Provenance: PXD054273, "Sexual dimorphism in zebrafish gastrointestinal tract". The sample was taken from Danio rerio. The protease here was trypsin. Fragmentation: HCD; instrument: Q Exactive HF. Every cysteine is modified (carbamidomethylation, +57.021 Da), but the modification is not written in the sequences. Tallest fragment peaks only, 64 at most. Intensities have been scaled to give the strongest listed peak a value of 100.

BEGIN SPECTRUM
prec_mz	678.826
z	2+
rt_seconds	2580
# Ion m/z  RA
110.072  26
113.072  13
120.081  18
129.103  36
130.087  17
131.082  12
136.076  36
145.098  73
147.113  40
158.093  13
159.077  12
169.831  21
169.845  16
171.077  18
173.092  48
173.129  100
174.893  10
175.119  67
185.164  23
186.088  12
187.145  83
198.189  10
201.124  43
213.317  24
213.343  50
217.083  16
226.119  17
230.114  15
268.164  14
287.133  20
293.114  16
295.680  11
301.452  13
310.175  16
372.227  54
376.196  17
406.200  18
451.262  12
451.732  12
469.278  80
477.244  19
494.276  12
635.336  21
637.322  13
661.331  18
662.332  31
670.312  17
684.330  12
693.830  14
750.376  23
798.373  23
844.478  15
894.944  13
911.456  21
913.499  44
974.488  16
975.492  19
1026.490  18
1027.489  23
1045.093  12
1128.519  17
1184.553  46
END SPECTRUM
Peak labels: 147.11 is y1 +K, 310.18 is y2 +Y, 684.33 is y5 +TSW, 798.37 is y6 +N, 911.46 is y7 +I, 1026.49 is y8 +D, 1184.55 is y10 +GT, 173.09 is b2 +TA, 230.11 is b3 +G, 129.10 is y1-H2O, 130.09 is y1-NH3, 145.10 is a2, 670.31 is p-NH3++, 136.08 is Y immonium, 1027.49 is y8 M+1
Candidates, best first:
1) TAGTDINTSWYK (high, 99%)
Calculated mass: 1355.6357 Da
Matched intensity: 28%
Cleavages seen: 8 of 11
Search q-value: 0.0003
From protein: Nuclear cap-binding protein subunit 1 isoform X1 (ncbp1, A0AC58H8Y9)
Protein positions: 737-748
Termini: one end was not made by the enzyme
Stretches of unproven order: T1-A2, T8-W10